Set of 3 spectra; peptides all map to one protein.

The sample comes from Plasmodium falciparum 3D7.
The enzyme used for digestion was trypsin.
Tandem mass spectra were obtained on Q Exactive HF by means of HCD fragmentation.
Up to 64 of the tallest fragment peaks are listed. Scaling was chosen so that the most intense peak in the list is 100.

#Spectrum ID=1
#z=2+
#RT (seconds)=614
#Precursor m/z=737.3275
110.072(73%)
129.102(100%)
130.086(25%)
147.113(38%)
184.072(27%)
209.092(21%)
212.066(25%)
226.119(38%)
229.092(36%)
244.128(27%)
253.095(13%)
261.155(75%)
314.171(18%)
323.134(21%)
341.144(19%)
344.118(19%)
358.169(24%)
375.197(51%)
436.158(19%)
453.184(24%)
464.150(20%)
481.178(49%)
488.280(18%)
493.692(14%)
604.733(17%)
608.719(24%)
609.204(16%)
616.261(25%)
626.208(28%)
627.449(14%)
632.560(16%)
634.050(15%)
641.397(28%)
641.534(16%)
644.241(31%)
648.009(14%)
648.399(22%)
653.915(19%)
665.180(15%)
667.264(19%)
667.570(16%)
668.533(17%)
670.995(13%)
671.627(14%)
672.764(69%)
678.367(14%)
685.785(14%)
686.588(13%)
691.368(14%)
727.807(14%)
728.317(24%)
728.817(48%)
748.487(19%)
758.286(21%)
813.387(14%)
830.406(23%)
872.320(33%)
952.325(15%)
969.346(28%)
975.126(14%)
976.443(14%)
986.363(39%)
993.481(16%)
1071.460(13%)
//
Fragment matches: {"imm. H": 110.072, "y1-H2O+": 129.102, "y1-NH3+": 130.086, "y1+": 147.113, "b2-NH3+": 212.066, "b2+": 229.092, "y2-NH3+": 244.128, "internal-DH": 253.095, "y2+": 261.155, "b3+": 344.118, "y3-NH3+": 358.169, "y3+": 375.197, "a4+": 453.184, "b4-NH3+": 464.150, "b4+": 481.178, "y4+": 488.280, "b8++": 493.692, "b5+": 644.241, "precursor-H2O++": 728.317, "precursor-NH3++": 728.817, "b6+": 758.286, "y7-NH3+": 813.387, "y7+": 830.406, "b7+": 872.320, "b8-NH3+": 969.346, "y8-NH3+": 976.443, "b8+": 986.363, "y8+": 993.481}
Possible identities:
1. NNDHYNNNLNNK (confidence 0.99)

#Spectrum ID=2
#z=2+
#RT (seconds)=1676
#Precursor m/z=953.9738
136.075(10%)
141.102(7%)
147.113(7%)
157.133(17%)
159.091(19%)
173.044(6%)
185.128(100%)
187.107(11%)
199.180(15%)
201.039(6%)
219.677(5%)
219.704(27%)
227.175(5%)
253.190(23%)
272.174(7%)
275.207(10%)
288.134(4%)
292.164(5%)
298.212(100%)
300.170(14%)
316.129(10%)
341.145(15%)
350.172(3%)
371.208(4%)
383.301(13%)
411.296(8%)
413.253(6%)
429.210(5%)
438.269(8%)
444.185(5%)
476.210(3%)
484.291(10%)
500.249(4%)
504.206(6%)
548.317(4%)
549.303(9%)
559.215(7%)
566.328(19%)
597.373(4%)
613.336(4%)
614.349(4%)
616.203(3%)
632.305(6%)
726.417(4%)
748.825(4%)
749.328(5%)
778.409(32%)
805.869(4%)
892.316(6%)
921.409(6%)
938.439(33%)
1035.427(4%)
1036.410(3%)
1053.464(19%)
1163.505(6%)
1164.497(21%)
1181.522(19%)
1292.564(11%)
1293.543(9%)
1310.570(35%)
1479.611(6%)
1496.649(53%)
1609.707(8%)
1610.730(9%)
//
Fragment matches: {"imm. Y": 136.075, "y1+": 147.113, "a2+": 157.133, "imm. W": 159.091, "b2+": 185.128, "internal-LI-CO": 199.180, "internal-LI": 227.175, "internal-IW-CO": 272.174, "y2+": 275.207, "internal-WE-CO": 288.134, "internal-YK": 292.164, "b3+": 298.212, "internal-IW": 300.170, "internal-WE": 316.129, "internal-PDQ": 341.145, "a4+": 383.301, "b4+": 411.296, "internal-LIW": 413.253, "internal-IWE": 429.210, "y3+": 438.269, "internal-WEQ": 444.185, "internal-ALIW": 484.291, "internal-PDQY": 504.206, "y4-H2O+": 548.317, "y4-NH3+": 549.303, "internal-WEQD": 559.215, "y4+": 566.328, "b5+": 597.373, "internal-PDQYK": 632.305, "b6+": 726.417, "y11++": 748.825, "y11++ isotope": 749.328, "y6+": 778.409, "y7-NH3+": 921.409, "y7+": 938.439, "y8+": 1053.464, "y9-H2O+": 1163.505, "y9-NH3+": 1164.497, "y9+": 1181.522, "y10-H2O+": 1292.564, "y10-NH3+": 1293.543, "y10+": 1310.570, "y11-NH3+": 1479.611, "y11+": 1496.649}
Possible identities:
1. IALIWEQDC[+57.0215]PDQYKK (confidence 0.99)

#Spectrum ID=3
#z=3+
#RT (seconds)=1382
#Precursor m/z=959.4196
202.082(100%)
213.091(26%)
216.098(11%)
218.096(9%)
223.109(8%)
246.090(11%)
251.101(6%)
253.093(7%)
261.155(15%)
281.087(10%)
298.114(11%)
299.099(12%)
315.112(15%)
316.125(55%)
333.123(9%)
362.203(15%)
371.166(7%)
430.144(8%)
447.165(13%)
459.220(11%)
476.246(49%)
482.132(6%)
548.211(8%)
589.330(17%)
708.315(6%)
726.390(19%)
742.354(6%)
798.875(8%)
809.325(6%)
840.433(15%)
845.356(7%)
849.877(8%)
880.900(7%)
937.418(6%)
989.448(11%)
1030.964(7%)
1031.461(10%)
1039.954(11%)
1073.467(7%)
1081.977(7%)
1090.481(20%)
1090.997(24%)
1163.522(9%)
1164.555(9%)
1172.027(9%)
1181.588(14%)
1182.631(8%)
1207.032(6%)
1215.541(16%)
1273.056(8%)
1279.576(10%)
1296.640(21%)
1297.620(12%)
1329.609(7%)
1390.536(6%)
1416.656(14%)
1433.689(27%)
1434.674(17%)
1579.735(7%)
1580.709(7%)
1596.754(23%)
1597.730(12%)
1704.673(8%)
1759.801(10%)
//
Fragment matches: {"b2+": 202.082, "internal-NT": 216.098, "internal-NM-CO": 218.096, "internal-SY-CO": 223.109, "internal-NM": 246.090, "internal-SY": 251.101, "internal-HD": 253.093, "y2+": 261.155, "b3-H2O+": 298.114, "b3-NH3+": 299.099, "internal-SNM-H2O": 315.112, "b3+": 316.125, "internal-SNM": 333.123, "y3+": 362.203, "b4-NH3+": 430.144, "b4+": 447.165, "y4-NH3+": 459.220, "y4+": 476.246, "y5+": 589.330, "y6+": 726.390, "y13++": 798.875, "y7+": 840.433, "y15-NH3++": 937.418, "y16++": 989.448, "y17-H2O++": 1030.964, "y17-NH3++": 1031.461, "y18-NH3++": 1081.977, "y19-NH3++": 1163.522, "y19++": 1172.027, "y20-NH3++": 1207.032, "y20++": 1215.541, "y11+": 1296.640, "y12-NH3+": 1416.656, "y12+": 1433.689, "y13-NH3+": 1579.735, "y13+": 1596.754, "y14+": 1759.801}
Possible identities:
1. NSNMSYTTSMYYHDNNLNHINTNK (confidence 0.99)

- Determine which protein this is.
  acetate--CoA ligase (PF3D7_0627800, C6KTB4).

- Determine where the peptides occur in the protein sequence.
  IALIWEQDCPDQYKK (127-141), NSNMSYTTSMYYHDNNLNHINTNK (324-347), NNDHYNNNLNNK (348-359).

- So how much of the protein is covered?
  Of the 997 residues in the protein, the peptides cover 51, or 5%.